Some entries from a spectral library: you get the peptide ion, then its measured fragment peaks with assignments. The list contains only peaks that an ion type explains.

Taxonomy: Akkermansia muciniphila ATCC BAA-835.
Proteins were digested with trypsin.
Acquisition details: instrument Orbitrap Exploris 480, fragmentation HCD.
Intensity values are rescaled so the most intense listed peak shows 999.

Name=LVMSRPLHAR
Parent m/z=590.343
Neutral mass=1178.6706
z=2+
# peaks
- 110.071 | 173 <imm. H>
- 175.119 | 999 <y1>
- 185.165 | 430 <a2>
- 213.160 | 270 <b2>
- 475.753 | 219 <y8-NH3 2+>
- 581.831 | 788 <parent-NH3 2+>
- 587.334 | 189 <b5>
- 593.353 | 492 <y5>
- 797.473 | 93 <b7>
- 819.456 | 232 <y7-NH3>
- 934.522 | 135 <b8>
- 950.500 | 586 <y8-NH3>
- 1005.570 | 305 <b9>
Match probability: 0.99

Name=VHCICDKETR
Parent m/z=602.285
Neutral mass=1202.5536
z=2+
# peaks
- 102.055 | 118 <imm. E>
- 110.071 | 220 <imm. H>
- 175.118 | 87 <y1>
- 209.140 | 116 <a2>
- 237.135 | 504 <b2>
- 276.168 | 162 <y2>
- 340.145 | 141 <b3>
- 484.220 | 130 <y8 2+>
- 533.297 | 90 <y4>
- 538.229 | 116 <b5-H2O>
- 552.752 | 651 <y9 2+>
- 751.344 | 176 <y6>
- 864.429 | 241 <y7>
- 967.433 | 999 <y8>
Match probability: 0.99